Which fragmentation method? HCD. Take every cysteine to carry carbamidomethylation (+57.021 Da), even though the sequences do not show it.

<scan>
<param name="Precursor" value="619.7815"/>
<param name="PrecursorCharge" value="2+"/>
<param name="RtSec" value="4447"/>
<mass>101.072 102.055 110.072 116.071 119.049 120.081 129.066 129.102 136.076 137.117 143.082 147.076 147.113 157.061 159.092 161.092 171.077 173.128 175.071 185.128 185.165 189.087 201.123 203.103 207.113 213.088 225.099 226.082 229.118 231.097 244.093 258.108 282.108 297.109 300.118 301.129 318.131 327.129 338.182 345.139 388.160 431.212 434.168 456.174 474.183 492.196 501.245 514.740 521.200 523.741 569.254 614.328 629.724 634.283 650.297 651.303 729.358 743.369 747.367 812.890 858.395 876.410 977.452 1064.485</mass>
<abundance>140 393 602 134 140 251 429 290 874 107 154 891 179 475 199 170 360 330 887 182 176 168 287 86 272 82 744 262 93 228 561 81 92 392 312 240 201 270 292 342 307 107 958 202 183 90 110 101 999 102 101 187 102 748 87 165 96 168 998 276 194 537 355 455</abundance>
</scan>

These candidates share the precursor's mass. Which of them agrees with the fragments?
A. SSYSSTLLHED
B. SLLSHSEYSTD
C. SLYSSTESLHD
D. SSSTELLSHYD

D, sequence SSSTELLSHYD.

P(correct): 99%
Annotation:
imm. E: 102.055
imm. H: 110.072
imm. Y: 136.076
a2: 147.076
b2-18: 157.061
internal-ST-28: 161.092
internal-ST-18: 171.077
internal-LS-28: 173.128
b2: 175.071
internal-ST: 189.087
internal-LS: 201.123
internal-TE-28: 203.103
internal-TE-18: 213.088
internal-SH: 225.099
internal-TE: 231.097
b3-18: 244.093
y2: 297.109
internal-STE-18: 300.118
internal-HY: 301.129
internal-STE: 318.131
internal-LSH: 338.182
b4-18: 345.139
internal-SHY: 388.160
internal-STEL: 431.212
y3: 434.168
b5-18: 474.183
b5: 492.196
internal-LSHY: 501.245
y4: 521.200
y9-18^2: 523.741
y5: 634.283
y6-18: 729.358
y6: 747.367
y7-18: 858.395
y7: 876.410
y8: 977.452
y9: 1064.485